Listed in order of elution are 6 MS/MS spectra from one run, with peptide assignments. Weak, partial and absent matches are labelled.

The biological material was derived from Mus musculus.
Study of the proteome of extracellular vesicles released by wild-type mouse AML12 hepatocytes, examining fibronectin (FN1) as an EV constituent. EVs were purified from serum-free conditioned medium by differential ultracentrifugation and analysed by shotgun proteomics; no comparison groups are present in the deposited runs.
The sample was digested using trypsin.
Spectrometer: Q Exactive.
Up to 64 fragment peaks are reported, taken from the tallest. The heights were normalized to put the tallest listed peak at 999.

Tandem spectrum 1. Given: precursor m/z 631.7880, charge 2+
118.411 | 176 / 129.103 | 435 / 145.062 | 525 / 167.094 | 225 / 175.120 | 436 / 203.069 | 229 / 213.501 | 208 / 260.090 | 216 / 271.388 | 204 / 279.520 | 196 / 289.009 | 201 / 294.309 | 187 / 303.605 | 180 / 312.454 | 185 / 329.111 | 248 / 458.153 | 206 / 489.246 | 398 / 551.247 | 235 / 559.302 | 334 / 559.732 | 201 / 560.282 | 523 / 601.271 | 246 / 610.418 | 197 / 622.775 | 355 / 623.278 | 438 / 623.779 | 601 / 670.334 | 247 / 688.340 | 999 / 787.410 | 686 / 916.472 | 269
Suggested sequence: SGSDEVQAGQQ(deam)R
Certainty: weak, 60%
Next best: SGSDEVQAGQ(deam)QR (very weak, 35%)
Fragment assignments under the best match: 145.06 b(2) | 175.12 y(1) | 203.07 int. SD | 260.09 int. GSD | 329.11 b(4)-H2O | 458.15 b(5)-H2O | 489.25 y(4) | 551.25 y(10)-NH3^2 | 560.28 y(5) | 623.28 precursor-NH3^2 | 623.78 precursor-NH3^2 M+1 | 688.34 y(6) | 787.41 y(7)

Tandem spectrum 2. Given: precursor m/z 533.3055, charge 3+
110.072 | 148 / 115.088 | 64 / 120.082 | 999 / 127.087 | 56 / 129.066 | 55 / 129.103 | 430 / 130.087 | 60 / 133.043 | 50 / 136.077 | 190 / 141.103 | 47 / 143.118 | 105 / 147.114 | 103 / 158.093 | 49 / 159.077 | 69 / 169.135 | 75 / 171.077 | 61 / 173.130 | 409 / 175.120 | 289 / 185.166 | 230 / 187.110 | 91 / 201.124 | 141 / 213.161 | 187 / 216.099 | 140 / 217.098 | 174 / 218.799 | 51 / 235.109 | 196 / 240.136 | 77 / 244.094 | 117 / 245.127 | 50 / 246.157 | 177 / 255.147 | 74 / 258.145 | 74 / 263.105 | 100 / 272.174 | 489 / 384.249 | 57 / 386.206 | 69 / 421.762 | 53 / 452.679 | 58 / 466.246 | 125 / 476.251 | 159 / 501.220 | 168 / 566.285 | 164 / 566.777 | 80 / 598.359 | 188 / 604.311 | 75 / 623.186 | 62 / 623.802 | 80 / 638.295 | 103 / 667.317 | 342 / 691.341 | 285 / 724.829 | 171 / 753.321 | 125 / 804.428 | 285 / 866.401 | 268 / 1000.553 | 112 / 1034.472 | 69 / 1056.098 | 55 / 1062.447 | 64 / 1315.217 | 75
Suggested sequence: VLEKQPVLSQTEAR
Certainty: very strong, 99%
Elemental formula: C69H120N20O23
Fragment assignments: 158.09 y(1)-NH3 | 175.12 y(1) | 185.17 a(2) | 213.16 b(2) | 246.16 y(2) | 386.21 int. EKQ | 476.25 y(4) | 598.36 b(5) | 604.31 y(5) | 691.34 y(6) | 804.43 y(7) | 1000.55 y(9)

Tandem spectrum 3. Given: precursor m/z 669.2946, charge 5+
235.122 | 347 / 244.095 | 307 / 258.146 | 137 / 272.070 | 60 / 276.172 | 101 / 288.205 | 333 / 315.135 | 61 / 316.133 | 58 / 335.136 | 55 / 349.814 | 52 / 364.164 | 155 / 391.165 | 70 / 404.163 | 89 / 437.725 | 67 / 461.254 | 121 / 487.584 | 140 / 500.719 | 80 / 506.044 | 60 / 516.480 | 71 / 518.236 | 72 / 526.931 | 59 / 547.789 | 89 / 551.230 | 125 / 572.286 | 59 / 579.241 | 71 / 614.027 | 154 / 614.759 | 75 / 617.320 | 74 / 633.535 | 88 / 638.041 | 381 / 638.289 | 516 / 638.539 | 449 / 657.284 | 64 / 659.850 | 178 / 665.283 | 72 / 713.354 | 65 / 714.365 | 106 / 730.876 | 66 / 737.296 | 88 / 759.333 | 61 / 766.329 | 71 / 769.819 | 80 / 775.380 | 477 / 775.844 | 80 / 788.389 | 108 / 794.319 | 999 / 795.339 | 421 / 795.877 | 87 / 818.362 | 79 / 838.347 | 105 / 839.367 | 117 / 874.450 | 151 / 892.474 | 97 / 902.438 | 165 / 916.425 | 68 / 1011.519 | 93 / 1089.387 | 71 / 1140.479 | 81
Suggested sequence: (cam)-GEFKC(cam)DPHEATC(cam)YDDGKTYHVGEQWQK
Certainty: very weak, 35%
Fragment assignments: 244.10 b(2) | 258.15 y(2)-NH3 | 315.14 int. GEQ | 364.16 int. PHE | 391.17 b(3) | 404.16 int. KC(cam)D | 437.73 y(7)^2 | 461.25 y(3) | 487.58 y(12)^3 | 551.23 int. FKC(cam)D | 572.29 y(4)-NH3 | 579.24 b(9)^2 | 614.76 b(10)^2 | 665.28 b(11)^2 | 730.88 y(12)^2 | 766.33 a(6) | 775.38 y(6) | 788.39 y(13)^2 | 794.32 b(6) | 874.45 y(7) | 1011.52 y(8)

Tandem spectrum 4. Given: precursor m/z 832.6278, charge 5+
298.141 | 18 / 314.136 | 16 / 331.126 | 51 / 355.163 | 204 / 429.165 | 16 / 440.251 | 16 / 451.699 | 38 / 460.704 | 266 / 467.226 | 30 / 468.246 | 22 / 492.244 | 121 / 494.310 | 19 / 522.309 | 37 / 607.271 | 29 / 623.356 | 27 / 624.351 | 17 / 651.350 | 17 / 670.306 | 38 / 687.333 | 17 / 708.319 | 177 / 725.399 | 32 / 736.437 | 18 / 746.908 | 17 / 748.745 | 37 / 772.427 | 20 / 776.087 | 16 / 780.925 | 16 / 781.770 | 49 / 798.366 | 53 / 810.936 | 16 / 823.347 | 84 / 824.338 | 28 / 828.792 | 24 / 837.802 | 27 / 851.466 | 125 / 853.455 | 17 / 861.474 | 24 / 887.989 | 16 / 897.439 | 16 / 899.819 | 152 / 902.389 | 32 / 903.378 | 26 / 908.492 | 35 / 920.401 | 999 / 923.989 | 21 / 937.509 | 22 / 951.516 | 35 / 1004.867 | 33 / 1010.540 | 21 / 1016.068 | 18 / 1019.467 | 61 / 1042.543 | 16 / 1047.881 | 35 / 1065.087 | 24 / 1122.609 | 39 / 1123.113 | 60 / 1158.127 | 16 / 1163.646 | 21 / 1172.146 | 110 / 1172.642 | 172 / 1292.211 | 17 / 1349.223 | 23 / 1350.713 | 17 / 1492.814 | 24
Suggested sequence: TVAIHTLDPEK(cam)LGQGGVQKVDVPAADLSDQVPDTDSETR
Certainty: weak, 40%
Next best: TVAIHTLDPE(cam)KLGQGGVQKVDVPAADLSDQVPDTDSETR (very weak, 15%); TVAIHTLDPEKLGQGGVQK(cam)VDVPAADLSDQVPDTDSETR (very weak, 10%)
Fragment assignments under the best match: 314.14 int. PDT | 331.13 int. SDQ | 355.16 int. PAAD | 429.17 int. PDTD | 451.70 y(8)-H2O^2 | 460.70 y(8)^2 | 467.23 int. HTLD | 468.25 int. PAADL | 492.24 y(4) | 494.31 a(5) | 522.31 b(5) | 607.27 y(5) | 623.36 b(6) | 708.32 y(6) | 736.44 b(7) | 748.75 b(21)^3 | 780.93 b(14)^2 | 781.77 b(22)^3 | 823.35 y(7) | 837.80 b(24)^3 | 851.47 b(8) | 861.47 b(25)^3 | 899.82 b(26)^3 | 902.39 y(8)-H2O | 903.38 y(8)-NH3 | 920.40 y(8) | 937.51 b(27)^3 | 951.52 b(18)^2 | 1004.87 b(29)^3 | 1019.47 y(9) | 1065.09 b(20)^2 | 1122.61 b(21)^2 | 1123.11 b(21)^2 M+1 | 1172.15 b(22)^2 | 1172.64 b(22)^2 M+1 | 1349.22 b(26)^2

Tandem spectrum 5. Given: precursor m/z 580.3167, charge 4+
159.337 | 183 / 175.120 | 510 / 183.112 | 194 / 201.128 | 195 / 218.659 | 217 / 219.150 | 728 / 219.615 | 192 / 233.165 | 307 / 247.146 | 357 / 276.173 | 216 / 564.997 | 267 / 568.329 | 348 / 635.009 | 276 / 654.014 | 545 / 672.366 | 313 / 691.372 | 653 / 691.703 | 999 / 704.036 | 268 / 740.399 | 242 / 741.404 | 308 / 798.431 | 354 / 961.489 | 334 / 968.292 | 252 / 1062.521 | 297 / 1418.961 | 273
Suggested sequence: VFLENVIRDAVTYTEH(cam)AKR
Certainty: very weak, 20%
Next best: VFLENVIRDAVTYTEHAK(cam)R (very weak, 15%)
Fragment assignments under the best match: 175.12 y(1) | 219.15 a(2) | 247.15 b(2) | 568.33 y(4) | 691.37 y(17)^3 | 691.70 y(17)^3 M+1 | 740.40 y(18)^3 | 798.43 y(6) | 961.49 y(7) | 1062.52 y(8)

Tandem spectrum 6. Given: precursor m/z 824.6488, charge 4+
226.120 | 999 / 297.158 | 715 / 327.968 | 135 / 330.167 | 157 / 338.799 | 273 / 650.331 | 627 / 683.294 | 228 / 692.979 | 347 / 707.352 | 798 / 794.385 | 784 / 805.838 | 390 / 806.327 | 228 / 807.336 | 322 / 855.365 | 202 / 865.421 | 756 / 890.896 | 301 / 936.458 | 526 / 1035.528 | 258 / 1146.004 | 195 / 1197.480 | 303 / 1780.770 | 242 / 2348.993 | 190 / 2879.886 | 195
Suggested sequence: FC(cam)QEFQH(cam)YPAMGGVAPQALAVAASGPGSSFR
Certainty: very weak, 25%
Next best: FC(cam)QE(cam)FQHYPAMGGVAPQALAVAASGPGSSFR (very weak, 5%)
Fragment assignments under the best match: 226.12 int. PQ | 297.16 int. APQ | 650.33 y(6) | 683.29 b(10)^2 | 707.35 y(7) | 794.39 y(8) | 805.84 b(13)^2 | 855.37 b(14)^2 | 865.42 y(9) | 890.90 b(15)^2 | 936.46 y(10) | 1035.53 y(11) | 1197.48 b(8) | 1780.77 b(15)